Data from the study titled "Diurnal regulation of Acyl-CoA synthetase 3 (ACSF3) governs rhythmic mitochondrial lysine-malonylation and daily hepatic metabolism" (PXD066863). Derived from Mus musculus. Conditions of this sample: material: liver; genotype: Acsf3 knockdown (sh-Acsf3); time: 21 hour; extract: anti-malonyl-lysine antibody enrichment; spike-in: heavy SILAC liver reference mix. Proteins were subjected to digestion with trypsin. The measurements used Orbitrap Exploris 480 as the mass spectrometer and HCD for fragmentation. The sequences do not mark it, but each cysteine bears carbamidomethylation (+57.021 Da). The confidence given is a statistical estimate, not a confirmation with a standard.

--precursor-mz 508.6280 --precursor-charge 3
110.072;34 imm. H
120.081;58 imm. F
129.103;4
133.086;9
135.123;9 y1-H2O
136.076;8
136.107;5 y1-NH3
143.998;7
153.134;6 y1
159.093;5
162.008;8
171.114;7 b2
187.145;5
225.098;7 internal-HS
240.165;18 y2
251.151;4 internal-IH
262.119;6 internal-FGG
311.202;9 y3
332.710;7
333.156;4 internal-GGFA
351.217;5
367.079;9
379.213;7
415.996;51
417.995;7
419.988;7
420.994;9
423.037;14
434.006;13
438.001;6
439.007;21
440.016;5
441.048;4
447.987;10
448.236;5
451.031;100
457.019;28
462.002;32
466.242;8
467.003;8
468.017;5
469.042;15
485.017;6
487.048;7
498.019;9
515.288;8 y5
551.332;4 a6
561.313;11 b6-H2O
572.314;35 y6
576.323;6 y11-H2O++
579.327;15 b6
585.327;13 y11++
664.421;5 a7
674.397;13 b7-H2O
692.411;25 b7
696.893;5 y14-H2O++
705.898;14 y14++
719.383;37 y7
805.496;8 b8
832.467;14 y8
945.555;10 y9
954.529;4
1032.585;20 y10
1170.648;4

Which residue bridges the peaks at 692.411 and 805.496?
The gap equals 113.085 and corresponds to leucine or isoleucine (L/I), which has a residue mass of 113.084.

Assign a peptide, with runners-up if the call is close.
  IGAIHSLIFGGFASK(+6)	0.99